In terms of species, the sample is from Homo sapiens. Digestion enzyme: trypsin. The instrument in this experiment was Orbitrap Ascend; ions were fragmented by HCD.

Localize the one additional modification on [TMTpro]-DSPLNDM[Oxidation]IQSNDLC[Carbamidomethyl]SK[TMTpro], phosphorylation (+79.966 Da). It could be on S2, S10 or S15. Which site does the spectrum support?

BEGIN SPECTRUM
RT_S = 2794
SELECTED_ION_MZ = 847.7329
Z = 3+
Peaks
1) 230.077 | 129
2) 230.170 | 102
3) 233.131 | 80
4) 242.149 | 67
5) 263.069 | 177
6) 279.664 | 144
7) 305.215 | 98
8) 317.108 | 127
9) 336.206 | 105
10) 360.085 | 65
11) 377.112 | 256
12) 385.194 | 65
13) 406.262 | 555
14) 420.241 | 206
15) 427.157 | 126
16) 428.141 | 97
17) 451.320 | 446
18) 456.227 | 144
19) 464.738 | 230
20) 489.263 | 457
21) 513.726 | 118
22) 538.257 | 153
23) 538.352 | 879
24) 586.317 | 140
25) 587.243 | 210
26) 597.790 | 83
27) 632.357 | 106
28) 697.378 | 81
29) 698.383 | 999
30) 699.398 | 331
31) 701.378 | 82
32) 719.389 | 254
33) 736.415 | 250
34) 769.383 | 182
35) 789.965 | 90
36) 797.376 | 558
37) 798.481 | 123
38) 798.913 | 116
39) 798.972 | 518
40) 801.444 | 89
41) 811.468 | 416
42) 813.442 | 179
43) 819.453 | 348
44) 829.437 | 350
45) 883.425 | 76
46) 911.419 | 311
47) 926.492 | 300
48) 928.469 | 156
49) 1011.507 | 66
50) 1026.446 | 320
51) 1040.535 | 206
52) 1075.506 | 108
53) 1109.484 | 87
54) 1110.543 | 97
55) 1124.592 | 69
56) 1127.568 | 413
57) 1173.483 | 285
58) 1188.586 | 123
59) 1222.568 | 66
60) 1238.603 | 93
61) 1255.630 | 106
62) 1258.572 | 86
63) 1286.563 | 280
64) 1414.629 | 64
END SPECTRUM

Answer: S2 ([TMTpro]-DS[Phospho]PLNDM[Oxidation]IQSNDLC[Carbamidomethyl]SK[TMTpro]). S2 fits b4+ at 797.376, b6+ at 1026.446 and y7+ at 1127.568; the alternative, S10, fails to. There is a fit between y2+ at 538.352, y3+ at 698.383 and b4+ at 797.376 and S2, and none between y2+ at 538.352, y3+ at 698.383 and b4+ at 797.376 and S15.

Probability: 99%
What each peak is: 451.320 (y1+), 538.352 (y2+), 698.383 (y3+), 811.468 (y4+), 926.492 (y5+), 1040.535 (y6+), 1127.568 (y7+), 1255.630 (y8+), 420.241 (b1+), 587.243 (b2+), 797.376 (b4+), 911.419 (b5+), 1026.446 (b6+), 1173.483 (b7+), 1286.563 (b8+), 1414.629 (b9+), 1110.543 (y7-NH3+), 1238.603 (y8-NH3+), 489.263 (b2-H3PO4+), 586.317 (b3-H3PO4+), 699.398 (b4-H3PO4+), 813.442 (b5-H3PO4+), 928.469 (b6-H3PO4+), 1075.506 (b7-H3PO4+), 1109.484 (b7-CH4SO+), 1188.586 (b8-H3PO4+), 1222.568 (b8-CH4SO+), 769.383 (a4+), 883.425 (a5+), 1258.572 (a8+), 230.077 (internal ND), 242.149 (internal IQ), 263.069 (internal DM[Oxidation]), 317.108 (internal SND), 377.112 (internal NDM[Oxidation]), 305.215 (whole tag)